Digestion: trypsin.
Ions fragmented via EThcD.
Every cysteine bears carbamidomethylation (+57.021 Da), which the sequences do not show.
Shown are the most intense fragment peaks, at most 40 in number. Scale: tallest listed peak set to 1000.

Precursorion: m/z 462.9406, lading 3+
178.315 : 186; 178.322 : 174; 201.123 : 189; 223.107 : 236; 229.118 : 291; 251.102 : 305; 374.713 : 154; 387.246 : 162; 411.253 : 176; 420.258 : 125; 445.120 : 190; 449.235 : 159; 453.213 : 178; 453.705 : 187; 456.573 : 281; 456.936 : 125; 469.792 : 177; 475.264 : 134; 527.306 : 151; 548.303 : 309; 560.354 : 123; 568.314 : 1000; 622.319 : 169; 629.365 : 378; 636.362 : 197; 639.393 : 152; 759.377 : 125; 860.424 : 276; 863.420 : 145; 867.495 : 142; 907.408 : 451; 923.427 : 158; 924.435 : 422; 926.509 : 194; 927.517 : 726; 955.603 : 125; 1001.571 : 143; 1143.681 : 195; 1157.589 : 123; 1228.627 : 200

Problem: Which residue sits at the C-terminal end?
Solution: K = lysine.

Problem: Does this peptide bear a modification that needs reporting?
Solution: No modifications to list.

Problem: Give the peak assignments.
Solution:
- 449.24: y4
- 548.30: y5
- 374.71: y7++
- 1001.57: z10
- 636.36: z13++
- 639.39: b7
- 420.26: b9++
- 469.79: b10++
- 387.25: c4
- 955.60: c10
- 1143.68: c12
- 629.37: c13++
- 411.25: b9-H2O++
- 456.94: prec-H2O+++

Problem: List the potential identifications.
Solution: VRGGLGVSIVSTNK 99%

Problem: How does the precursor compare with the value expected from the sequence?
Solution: The theoretical value, m/z 462.9403, yields a relative error of +0.7 ppm.